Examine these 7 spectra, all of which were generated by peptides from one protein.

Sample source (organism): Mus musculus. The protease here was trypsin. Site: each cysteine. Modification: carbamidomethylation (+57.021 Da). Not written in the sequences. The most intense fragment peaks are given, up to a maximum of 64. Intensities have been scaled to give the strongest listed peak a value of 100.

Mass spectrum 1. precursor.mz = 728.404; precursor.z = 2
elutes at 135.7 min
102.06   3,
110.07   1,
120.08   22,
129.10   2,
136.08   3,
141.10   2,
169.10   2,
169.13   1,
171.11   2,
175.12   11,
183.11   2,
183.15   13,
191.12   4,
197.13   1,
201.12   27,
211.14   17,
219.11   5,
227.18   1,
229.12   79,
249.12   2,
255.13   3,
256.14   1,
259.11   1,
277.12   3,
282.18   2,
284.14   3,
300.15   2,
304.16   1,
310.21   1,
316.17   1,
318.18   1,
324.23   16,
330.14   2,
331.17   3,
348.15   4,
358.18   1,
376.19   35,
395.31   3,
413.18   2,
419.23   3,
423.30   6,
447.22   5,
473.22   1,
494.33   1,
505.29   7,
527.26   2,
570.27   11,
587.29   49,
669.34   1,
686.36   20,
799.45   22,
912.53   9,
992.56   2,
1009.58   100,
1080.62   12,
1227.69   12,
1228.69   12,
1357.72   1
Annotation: 1009.58: y8, 229.12: b2, 587.29: y4, 376.19: b3, 201.12: a2, 799.45: y6, 120.08: Imm-F, 686.36: y5, 211.14: internal-PL, 324.23: internal-PLL, 183.15: internal-PL-CO, 1228.69: y10 M+1, 1080.62: y9, 1227.69: y10, 570.27: y4-NH3, 175.12: y1, 912.53: y7, 505.29: y8^2+, 423.30: internal-PLLV, 447.22: b4, 219.11: internal-FA, 191.12: internal-FA-CO, 348.15: internal-EFA, 419.23: a4, 277.12: internal-EF, 284.14: internal-PW, 102.06: Imm-E, 992.56: y8-NH3, 413.18: internal-PWE, 249.12: internal-EF-CO, 282.18: internal-APL, 330.14: internal-EFA-H2O, 169.10: internal-AP, 141.10: internal-AP-CO, 259.11: internal-EF-H2O, 256.14: internal-PW-CO, 669.34: y5-NH3, 227.18: internal-LL, 358.18: b3-H2O, 316.17: internal-FAP, 169.13: internal-VP-CO, 197.13: internal-VP, 310.21: internal-LVP, 473.22: y3-NH3, 304.16: y2
Putative IDs:
#1 VEFAPLLVPWER	very high

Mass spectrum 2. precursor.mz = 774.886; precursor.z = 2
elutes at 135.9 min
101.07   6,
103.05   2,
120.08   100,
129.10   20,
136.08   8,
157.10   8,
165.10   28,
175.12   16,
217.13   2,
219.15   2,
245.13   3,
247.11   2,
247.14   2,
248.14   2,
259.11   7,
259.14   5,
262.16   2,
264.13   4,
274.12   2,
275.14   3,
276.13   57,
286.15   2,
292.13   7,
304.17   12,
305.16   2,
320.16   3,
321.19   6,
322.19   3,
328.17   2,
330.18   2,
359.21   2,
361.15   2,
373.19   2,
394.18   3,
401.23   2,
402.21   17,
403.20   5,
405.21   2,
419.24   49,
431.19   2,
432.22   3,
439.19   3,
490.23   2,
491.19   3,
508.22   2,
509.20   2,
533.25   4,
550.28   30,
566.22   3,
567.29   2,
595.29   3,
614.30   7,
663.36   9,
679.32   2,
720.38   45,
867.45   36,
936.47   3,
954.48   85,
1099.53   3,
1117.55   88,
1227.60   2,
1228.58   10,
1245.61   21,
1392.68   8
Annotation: 120.08: Imm-F, 1117.55: y9, 954.48: y8, 276.13: internal-FQ, 419.24: y3, 720.38: y6, 867.45: y7, 550.28: y4, 1245.61: y10, 129.10: a2, 402.21: y3-NH3, 175.12: y1, 304.17: b3, 1228.58: y10-NH3, 663.36: y5, 1392.68: y11, 157.10: b2, 136.08: Imm-Y, 614.30: y10-H2O^2+, 292.13: internal-QY, 101.07: Imm-Q, 264.13: internal-QY-CO, 533.25: y4-NH3, 1099.53: y9-H2O, 595.29: b5, 245.13: internal-PF, 322.19: y2, 936.47: y8-H2O, 432.22: b4, 305.16: y2-NH3, 217.13: internal-PF-CO, 247.14: internal-VF, 405.21: internal-SFGL, 286.15: b3-H2O, 248.14: internal-FQ-CO, 401.23: y3-H2O, 567.29: a5, 219.15: internal-VF-CO
Putative IDs:
#1 GVFQYSFGLMPFR	very high

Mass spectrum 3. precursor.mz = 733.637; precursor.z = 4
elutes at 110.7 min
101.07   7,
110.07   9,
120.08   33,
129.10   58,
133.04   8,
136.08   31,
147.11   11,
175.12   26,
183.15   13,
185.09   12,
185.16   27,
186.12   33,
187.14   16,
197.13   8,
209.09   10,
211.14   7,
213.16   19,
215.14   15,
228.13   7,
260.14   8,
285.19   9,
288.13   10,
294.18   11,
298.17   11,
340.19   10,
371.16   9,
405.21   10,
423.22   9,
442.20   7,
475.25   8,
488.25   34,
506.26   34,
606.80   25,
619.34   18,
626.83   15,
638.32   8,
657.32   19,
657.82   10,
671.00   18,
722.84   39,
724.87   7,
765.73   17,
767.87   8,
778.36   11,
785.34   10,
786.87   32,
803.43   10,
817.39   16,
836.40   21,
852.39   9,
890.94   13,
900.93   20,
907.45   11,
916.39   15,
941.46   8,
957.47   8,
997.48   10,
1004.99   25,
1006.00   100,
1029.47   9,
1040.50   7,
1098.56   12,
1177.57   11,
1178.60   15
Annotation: 1006.00: y17^2+, 722.84: y12^2+, 506.26: b5-H2O, 186.12: internal-GK, 786.87: y13^2+, 185.16: internal-IV-CO, 175.12: y1, 606.80: y10^2+, 836.40: y14^2+, 900.93: y15^2+, 657.32: y11^2+, 213.16: internal-IV, 671.00: y17^3+, 619.34: b6-H2O, 765.73: y20^3+, 187.14: internal-IT-CO, 215.14: internal-IT, 183.15: internal-PI-CO, 185.09: internal-PS, 1098.56: y19^2+, 294.18: a3, 778.36: y13-NH3^2+, 209.09: b2, 803.43: y21^3+, 997.48: y17-NH3^2+, 340.19: internal-PIE, 405.21: b4-H2O, 285.19: internal-VGK, 423.22: b4, 957.47: y16^2+, 197.13: internal-IT-H2O, 101.07: Imm-Q, 211.14: internal-PI, 228.13: internal-VQ
Putative IDs:
#1 (pyro)-QPITTIVGKPIEVQMTPQPSREEVDR	very high

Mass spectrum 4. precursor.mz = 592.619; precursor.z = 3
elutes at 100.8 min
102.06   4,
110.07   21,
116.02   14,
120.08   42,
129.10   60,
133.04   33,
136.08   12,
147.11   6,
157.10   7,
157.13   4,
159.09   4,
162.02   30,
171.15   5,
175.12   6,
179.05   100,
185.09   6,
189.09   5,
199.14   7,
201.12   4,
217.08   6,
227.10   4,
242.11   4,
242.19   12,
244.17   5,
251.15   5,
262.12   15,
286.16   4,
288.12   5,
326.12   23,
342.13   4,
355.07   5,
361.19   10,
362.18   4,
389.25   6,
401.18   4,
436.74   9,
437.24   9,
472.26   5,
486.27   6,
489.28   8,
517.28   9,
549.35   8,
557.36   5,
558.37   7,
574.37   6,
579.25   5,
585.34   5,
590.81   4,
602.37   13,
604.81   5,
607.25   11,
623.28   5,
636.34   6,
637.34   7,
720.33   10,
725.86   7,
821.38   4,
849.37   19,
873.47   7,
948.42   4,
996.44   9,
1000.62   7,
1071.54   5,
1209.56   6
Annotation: 179.05: y1, 120.08: Imm-F, 133.04: Imm-C(cam), 326.12: y2, 110.07: Imm-H, 602.37: b5, 242.19: b2, 607.25: internal-PEDQH, 720.33: internal-PEDQHL, 361.19: internal-FNV, 489.28: internal-KFNV, 725.86: b12^2+, 389.25: b3, 486.27: b4-NH3, 574.37: a5, 604.81: b10^2+, 1071.54: b9, 585.34: b5-NH3, 342.13: internal-PED, 102.06: Imm-E
Putative IDs:
#1 LKFNVPEDQHLEFC	very high

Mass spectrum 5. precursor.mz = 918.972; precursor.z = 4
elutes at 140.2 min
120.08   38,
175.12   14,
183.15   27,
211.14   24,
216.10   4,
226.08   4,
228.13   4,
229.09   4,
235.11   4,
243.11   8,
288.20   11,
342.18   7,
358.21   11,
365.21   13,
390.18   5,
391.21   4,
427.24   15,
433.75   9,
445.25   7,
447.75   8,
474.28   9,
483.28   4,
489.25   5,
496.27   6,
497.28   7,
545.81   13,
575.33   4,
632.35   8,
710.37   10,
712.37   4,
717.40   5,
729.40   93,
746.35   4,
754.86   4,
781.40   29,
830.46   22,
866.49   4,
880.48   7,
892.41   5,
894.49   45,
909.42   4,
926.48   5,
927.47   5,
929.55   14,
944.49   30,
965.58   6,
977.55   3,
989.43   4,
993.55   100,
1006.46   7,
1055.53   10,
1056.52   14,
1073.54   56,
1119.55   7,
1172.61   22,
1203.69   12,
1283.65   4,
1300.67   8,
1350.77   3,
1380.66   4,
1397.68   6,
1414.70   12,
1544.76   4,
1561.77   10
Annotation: 993.55: b10, 729.40: y6, 1073.54: y9, 894.49: b9, 120.08: Imm-F, 944.49: y8, 781.40: b8, 183.15: internal-PI-CO, 211.14: internal-PI, 1172.61: y10, 427.24: b4-H2O, 929.55: b10-CH4SO, 1056.52: y9-NH3, 175.12: y1, 365.21: y6^2+, 545.81: b11^2+, 1414.70: y12, 1203.69: b12, 288.20: y2, 358.21: internal-PIF, 1055.53: y9-H2O, 1561.77: y13, 474.28: y3, 632.35: y5, 243.11: internal-NQ, 447.75: b9^2+, 1300.67: y11, 445.25: b4, 342.18: internal-NNL, 497.28: b10^2+, 1397.68: y12-NH3, 927.47: y8-NH3, 926.48: y8-H2O, 717.40: b8-CH4SO, 390.18: internal-FNQ, 866.49: a9, 712.37: y6-NH3, 229.09: internal-NN, 575.33: y4, 1544.76: y13-NH3, 235.11: internal-FS, 391.21: b8^2+, 216.10: internal-NT, 228.13: internal-NL, 1283.65: y11-NH3, 1350.77: b13
Putative IDs:
#1 LALM(ox)HGAALVPIFSFGENNLFNQVENTPGTWLR	very high

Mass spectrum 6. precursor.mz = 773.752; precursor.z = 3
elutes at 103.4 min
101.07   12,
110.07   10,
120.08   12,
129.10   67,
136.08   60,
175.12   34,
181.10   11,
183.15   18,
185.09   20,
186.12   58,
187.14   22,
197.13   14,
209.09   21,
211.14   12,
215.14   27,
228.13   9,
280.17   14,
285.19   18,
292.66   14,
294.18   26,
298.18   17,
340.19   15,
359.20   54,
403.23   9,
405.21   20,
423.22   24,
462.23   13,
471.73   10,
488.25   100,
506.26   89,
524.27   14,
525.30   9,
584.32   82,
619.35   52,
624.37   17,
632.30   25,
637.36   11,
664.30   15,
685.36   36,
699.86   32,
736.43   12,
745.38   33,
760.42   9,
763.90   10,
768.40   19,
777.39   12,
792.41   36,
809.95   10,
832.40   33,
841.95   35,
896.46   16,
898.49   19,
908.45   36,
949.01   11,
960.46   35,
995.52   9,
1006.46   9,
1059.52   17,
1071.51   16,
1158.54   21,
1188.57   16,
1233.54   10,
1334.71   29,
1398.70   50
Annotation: 506.26: b5-H2O, 584.32: y5, 186.12: internal-GK, 359.20: y3, 619.35: b6-H2O, 1398.70: y12, 685.36: y6, 792.41: y14^2+, 841.95: y15^2+, 960.46: y8, 175.12: y1, 832.40: y7, 699.86: y12^2+, 1334.71: y12-CH4SO, 215.14: internal-IT, 294.18: a3, 423.22: b4, 187.14: internal-IT-CO, 209.09: b2, 405.21: b4-H2O, 185.09: internal-PS, 768.40: y7-CH4SO, 898.49: y16^2+, 285.19: internal-VGK, 183.15: internal-PI-CO, 1059.52: y9, 896.46: y8-CH4SO, 1188.57: y10, 340.19: internal-PIE, 197.13: internal-IT-H2O, 524.27: b5, 292.66: y5^2+, 211.14: internal-PI, 101.07: Imm-Q, 736.43: b7, 637.36: b6, 949.01: y17^2+, 181.10: a2, 809.95: y15-CH4SO^2+, 763.90: y13^2+, 471.73: y8-H2O^2+, 995.52: y9-CH4SO, 228.13: internal-VQ, 760.42: y14-CH4SO^2+
Putative IDs:
#1 (pyro)-QPITTIVGKPIEVQM(ox)TPQPSR	very high

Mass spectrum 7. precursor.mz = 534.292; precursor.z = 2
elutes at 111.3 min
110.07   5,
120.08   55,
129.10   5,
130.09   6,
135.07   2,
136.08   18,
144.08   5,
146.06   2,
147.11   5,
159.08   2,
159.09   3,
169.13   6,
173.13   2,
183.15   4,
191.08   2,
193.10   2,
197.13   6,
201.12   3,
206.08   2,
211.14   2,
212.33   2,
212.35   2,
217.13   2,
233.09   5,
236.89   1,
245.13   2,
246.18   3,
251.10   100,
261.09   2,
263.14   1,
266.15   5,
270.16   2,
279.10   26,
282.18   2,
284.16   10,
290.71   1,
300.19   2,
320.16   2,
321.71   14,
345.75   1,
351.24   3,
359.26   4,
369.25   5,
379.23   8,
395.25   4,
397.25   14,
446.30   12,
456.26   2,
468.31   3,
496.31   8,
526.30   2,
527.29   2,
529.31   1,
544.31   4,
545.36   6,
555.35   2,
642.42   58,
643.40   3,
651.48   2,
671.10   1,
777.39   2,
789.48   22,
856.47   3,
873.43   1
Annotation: 251.10: a2, 642.42: y6, 120.08: Imm-F, 279.10: b2, 789.48: y7, 136.08: Imm-Y, 397.25: internal-PVSL, 321.71: y6^2+, 446.30: y4, 284.16: internal-PVS, 496.31: internal-PVSLV, 197.13: internal-PV, 545.36: y5, 130.09: y1-NH3, 169.13: internal-PV-CO, 147.11: y1, 129.10: y1-H2O, 266.15: internal-PVS-H2O, 359.26: y3, 395.25: y7^2+, 246.18: y2, 201.12: internal-SL, 261.09: b2-H2O, 245.13: internal-FP, 217.13: internal-FP-CO, 173.13: internal-SL-CO, 300.19: internal-VSL, 282.18: internal-VSL-H2O
Putative IDs:
#1 DYFPVSLVK	very high

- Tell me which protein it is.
  2-acylglycerol O-acyltransferase 2 (Mogat2, Q80W94).

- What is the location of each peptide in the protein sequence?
  VEFAPLLVPWER (2-13), DYFPVSLVK (85-93), LALMHGAALVPIFSFGENNLFNQVENTPGTWLR (212-244), GVFQYSFGLMPFR (265-277), QPITTIVGKPIEVQMTPQPSR (278-298), QPITTIVGKPIEVQMTPQPSREEVDR (278-303), LKFNVPEDQHLEFC (321-334).

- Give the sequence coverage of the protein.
  Residue count: 107 covered of 334 total (32%).